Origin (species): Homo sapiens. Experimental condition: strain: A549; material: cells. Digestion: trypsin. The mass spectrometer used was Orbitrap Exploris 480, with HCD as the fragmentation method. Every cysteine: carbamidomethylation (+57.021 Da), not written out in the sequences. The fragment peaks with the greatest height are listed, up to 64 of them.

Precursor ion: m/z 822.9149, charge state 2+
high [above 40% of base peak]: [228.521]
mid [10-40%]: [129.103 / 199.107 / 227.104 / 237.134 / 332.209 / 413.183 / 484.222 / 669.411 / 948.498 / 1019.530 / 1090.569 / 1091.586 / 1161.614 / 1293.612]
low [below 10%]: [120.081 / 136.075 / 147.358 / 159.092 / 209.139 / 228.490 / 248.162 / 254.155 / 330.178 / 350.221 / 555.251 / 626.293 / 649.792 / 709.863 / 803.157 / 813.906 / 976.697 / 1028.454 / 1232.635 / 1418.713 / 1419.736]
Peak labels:
248.162	y2
948.498	y8
1019.530	y9
1090.569	y10
1161.614	y11
1232.635	y12
1418.713	y13
709.863	y13(2+)
227.104	b2
413.183	b3
484.222	b4
555.251	b5
626.293	b6
129.103	y1-18
199.107	a2
813.906	p-18(2+)
159.092	imm. W
Sequence: PEWAAAASEVKEQTK (99%)
Formula: C72H113N19O25; Monoisotopic mass: 1643.8155 Da; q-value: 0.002; Observed mass: 1643.815 Da; Specificity: one end was not made by the enzyme